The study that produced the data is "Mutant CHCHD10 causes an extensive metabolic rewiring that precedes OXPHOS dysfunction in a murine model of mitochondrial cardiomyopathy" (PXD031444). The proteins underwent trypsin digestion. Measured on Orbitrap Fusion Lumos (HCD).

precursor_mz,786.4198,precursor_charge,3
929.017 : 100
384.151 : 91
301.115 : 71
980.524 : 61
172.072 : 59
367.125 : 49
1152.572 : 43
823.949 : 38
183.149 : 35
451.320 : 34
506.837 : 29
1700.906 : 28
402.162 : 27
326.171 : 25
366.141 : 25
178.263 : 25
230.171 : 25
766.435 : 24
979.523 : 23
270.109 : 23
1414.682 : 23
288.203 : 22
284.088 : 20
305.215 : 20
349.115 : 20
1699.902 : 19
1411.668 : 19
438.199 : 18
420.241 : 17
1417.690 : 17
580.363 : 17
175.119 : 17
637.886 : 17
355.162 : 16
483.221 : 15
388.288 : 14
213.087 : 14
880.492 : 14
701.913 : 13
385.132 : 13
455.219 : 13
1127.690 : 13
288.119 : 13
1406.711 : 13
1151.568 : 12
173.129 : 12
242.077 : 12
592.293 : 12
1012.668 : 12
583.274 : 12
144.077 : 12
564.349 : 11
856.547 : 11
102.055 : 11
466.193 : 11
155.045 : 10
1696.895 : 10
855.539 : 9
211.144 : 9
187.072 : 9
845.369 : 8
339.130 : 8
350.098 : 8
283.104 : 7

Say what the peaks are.
451.320 is y1 +K[+304.2071], 580.363 is y2 +E, 1012.668 is y3 +K[+304.2071], 506.837 is y3++, 1127.690 is y4 +D, 564.349 is y4++, 637.886 is y5++ +F, 701.913 is y6++ +Q, 766.435 is y7++ +E, 823.949 is y8++ +D, 880.492 is y9++ +I, 929.017 is y10++ +P, 172.072 is b2 +NG, 301.115 is b3 +E, 402.162 is b4 +T, 155.045 is b2-NH3, 283.104 is b3-H2O, 284.088 is b3-NH3, 384.151 is b4-H2O, 385.132 is b4-NH3, 483.221 is b5-H2O, 144.077 is a2, 183.149 is internal PI-CO, 187.072 is internal GE, 211.144 is internal PI, 270.109 is internal GET-H2O, 288.119 is internal GET, 326.171 is internal PID, 583.274 is internal PIDEQ, 102.055 is imm(E), 305.215 is tag ion

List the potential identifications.
NGETVPIDEQFDK[+304.2071]EK[+304.2071]
Match probability: 0.99